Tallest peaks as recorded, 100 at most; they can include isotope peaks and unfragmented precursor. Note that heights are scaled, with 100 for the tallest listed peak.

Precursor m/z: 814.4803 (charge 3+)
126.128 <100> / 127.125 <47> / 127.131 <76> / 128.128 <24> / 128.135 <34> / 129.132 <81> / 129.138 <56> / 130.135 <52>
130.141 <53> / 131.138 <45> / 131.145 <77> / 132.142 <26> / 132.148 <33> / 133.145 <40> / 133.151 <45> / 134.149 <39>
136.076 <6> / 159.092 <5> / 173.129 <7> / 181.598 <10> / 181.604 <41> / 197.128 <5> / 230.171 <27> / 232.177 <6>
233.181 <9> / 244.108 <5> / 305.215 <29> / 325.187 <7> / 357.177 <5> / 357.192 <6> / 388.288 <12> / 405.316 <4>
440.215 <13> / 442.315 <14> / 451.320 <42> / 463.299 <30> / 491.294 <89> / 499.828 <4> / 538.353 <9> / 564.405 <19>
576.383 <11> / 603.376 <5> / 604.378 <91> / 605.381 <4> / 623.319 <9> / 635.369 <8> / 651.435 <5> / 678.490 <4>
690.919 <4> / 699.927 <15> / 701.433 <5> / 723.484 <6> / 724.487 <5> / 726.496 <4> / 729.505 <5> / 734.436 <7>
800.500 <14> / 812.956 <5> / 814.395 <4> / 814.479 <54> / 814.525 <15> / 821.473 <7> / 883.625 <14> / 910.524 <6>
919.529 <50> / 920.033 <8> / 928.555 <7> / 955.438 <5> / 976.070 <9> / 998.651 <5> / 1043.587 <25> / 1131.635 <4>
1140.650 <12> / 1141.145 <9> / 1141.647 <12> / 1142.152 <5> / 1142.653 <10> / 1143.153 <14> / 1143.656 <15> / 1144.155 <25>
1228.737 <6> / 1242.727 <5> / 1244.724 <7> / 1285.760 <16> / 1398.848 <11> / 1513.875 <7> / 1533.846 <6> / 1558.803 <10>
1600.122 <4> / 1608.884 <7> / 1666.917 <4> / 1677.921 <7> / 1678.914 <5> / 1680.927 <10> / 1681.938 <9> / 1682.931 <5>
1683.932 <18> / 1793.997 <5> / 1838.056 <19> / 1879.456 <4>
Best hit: [+304.2071]-WLPVQDLGTEDK[+304.2071]K[+304.2071] (confidence 0.99)
Elemental formula: C93[13C]21H184N20[15N]6O31 | Error: +1.8 ppm | Matched intensity: 77% | From protein: Signal peptidase complex subunit 1 (Spcs1, Q9D958) | Position in protein: 136-148 | Protein's organism: Mus musculus | Residues whose order the peaks leave open: T9-E10
Annotation: reporter (126.128), b2 (604.378), b1 (491.294), reporter (129.132), reporter (131.145), reporter (127.131), reporter (129.138), parent 3+ (814.479), reporter (130.141), reporter (130.135), y11 2+ (919.529), reporter (127.125), reporter (133.151), reporter (131.138), y1 (451.320), reporter (133.145), reporter (134.149), reporter (128.135), reporter (132.148), a1 (463.299), whole tag (305.215), reporter (132.142), b6 (1043.587), reporter (128.128), y11 (1838.056), y6 (1285.760), y7 2+ (699.927), y2 (883.625), b4 (800.500), y2 2+ (442.315), int(PVQD) (440.215), y7 (1398.848), a2 (576.383), b11 (1558.803), y12 2+ (976.070), y11 2+ isotope (920.033), int(PVQ) (325.187), y9 2+ (821.473), b5 (928.555), y8 (1513.875), y5 (1228.737), y11-H2O 2+ (910.524), y3 (998.651), int(QDL) (357.177), b3 (701.433), immonium W (159.092), int(PV) (197.128), b2 isotope (605.381), y7-H2O 2+ (690.919), y3 2+ (499.828)

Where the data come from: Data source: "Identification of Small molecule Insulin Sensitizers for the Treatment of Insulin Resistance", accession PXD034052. Derived from Mus musculus. Sample conditions: multiplex: pooled TMTpro-16plex channels of mixed experimental conditions. Protease used: trypsin. Spectra were acquired by HCD fragmentation; the instrument was Orbitrap Eclipse.